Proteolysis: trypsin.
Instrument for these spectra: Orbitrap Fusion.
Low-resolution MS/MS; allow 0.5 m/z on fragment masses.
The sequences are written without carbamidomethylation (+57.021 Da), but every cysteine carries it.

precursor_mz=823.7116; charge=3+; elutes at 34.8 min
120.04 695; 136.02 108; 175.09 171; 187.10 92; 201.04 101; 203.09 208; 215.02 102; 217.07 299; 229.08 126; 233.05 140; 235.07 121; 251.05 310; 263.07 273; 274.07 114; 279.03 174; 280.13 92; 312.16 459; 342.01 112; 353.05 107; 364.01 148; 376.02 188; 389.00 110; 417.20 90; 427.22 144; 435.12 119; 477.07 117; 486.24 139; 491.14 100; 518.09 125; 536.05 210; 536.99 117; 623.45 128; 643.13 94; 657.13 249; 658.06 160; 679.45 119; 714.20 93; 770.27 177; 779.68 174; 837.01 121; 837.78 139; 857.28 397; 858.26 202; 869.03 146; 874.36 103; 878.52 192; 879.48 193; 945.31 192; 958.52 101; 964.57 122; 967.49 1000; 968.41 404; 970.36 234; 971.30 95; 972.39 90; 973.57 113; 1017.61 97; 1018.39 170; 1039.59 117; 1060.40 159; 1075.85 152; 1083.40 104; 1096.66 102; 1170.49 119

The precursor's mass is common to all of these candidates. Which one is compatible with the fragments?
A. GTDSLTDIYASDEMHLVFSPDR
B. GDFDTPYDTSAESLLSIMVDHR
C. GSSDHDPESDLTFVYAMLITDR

B, GDFDTPYDTSAESLLSIMVDHR. The matched b and y ions number 5 for A, 17 for B and 3 for C.

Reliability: 0.99
Assignments:
m/z 120.04: imm(F)
m/z 136.02: imm(Y)
m/z 175.09: y1
m/z 312.16: y2
m/z 427.22: y3
m/z 435.12: b4
m/z 518.09: b5-H2O
m/z 536.05: b5
m/z 657.13: y5
m/z 770.27: y6
m/z 779.68: y14^2
m/z 837.78: y15^2
m/z 857.28: y7
m/z 858.26: y7 M+1
m/z 967.49: y17^2
m/z 970.36: y8
m/z 971.30: y8 M+1
m/z 1018.39: y18^2
m/z 1075.85: y19^2
m/z 1083.40: y9
m/z 1170.49: y10